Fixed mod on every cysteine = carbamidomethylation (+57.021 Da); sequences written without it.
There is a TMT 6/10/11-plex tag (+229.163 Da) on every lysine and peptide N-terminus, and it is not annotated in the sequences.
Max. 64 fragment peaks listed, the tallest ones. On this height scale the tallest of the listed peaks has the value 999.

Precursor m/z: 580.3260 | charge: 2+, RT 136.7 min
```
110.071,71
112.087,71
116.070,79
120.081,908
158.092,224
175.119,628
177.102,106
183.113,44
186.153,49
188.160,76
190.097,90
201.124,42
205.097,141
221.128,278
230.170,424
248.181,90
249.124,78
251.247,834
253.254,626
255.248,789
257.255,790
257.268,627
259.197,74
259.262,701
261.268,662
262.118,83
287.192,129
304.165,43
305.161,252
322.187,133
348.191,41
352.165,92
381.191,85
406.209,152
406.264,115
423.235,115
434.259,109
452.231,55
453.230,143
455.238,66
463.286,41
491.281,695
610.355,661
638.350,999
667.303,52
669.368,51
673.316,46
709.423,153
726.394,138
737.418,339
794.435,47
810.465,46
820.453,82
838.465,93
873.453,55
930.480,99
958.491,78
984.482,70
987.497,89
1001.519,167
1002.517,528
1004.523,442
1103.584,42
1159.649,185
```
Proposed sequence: GFGFVTFR
Conf.: 0.99
Mass error: -1.2 ppm
Intensity explained: 46%
Neutral mass: 1158.637 Da
Labelled peaks: b4 (638.35), immonium F (120.08), b3 (491.28), a4 (610.36), y1 (175.12), whole tag (230.17), b5 (737.42), y2-NH3 (305.16), y1-NH3 (158.09), precursor (1159.65), a5 (709.42), y3-NH3 (406.21), y6 (726.39), y2 (322.19), b1 (287.19), a2 (406.26), y3 (423.24), b2 (434.26), b6 (838.47), int FGF (352.17), b6-H2O (820.45), a1 (259.20), immonium R-NH3 (112.09), y7 (873.45), y5 (669.37), a6 (810.47), int GFV (304.17), int FVT (348.19), a3 (463.29)

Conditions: organism=Mytilus galloprovincialis. Conditions of this sample: material: oocytes; multiplexed conditions: seawater control, DMSO 1.5 M, ethylene glycol 1.5 M, each cryoprotectant with flash freezing or monitored slow freezing; fraction: 8. Protease for the digest: trypsin. Spectra from LTQ Orbitrap Elite.